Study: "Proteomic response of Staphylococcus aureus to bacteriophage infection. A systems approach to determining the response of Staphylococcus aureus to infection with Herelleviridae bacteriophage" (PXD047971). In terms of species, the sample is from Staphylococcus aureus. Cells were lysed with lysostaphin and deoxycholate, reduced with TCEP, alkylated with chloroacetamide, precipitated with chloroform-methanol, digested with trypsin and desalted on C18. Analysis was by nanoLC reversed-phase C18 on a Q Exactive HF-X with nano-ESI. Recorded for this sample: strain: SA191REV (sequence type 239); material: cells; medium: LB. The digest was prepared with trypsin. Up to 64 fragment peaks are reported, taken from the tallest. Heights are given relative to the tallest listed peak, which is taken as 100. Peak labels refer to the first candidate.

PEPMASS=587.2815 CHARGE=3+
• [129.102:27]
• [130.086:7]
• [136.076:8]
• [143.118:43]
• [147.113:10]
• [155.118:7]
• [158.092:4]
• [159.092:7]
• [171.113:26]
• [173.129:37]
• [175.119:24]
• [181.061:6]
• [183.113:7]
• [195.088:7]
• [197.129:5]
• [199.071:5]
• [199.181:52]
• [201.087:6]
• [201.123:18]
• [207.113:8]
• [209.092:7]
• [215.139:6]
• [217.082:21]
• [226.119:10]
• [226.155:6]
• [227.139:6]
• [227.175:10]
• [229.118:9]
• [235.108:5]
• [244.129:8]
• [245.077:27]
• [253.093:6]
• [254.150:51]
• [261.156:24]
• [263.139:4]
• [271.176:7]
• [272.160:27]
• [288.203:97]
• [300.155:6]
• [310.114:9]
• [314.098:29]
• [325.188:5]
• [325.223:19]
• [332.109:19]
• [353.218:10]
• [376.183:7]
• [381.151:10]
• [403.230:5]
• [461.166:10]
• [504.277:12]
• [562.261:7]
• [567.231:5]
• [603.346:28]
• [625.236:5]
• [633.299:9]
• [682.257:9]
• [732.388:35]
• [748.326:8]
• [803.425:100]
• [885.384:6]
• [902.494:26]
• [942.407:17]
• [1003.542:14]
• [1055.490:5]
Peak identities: 147.113 [y1+]; 261.156 [y2+]; 376.183 [y3+]; 562.261 [y4+]; 633.299 [y5+]; 748.326 [y6+]; 885.384 [y7+]; 942.407 [y8+]; 1055.490 [y9+]; 227.175 [b2+]; 129.102 [y1-H2O+]; 130.086 [y1-NH3+]; 244.129 [y2-NH3+]; 199.181 [a2+]; 159.092 [imm. W]
Candidates:
1. LIDESFIGHDAWDNK - 99%
Modifications: none
Theoretical neutral mass: 1758.8213 Da
Mass error: +0.8 ppm
Explained intensity: 19%
Cleavages seen: 10 of 14
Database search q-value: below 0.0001
Order not shown by the fragments: D3-F6
Apparently also in the isolation window: GLTVAEVTDLR (2+, m/z 587.33): 171.113 [b2+]; 175.119 [y1+]; 272.160 [b3+]; 288.203 [y2+]; 403.230 [y3+]; 504.277 [y4+]; 603.346 [y5+]; 732.388 [y6+]; 803.425 [y7+]; 902.494 [y8+]; 1003.542 [y9+]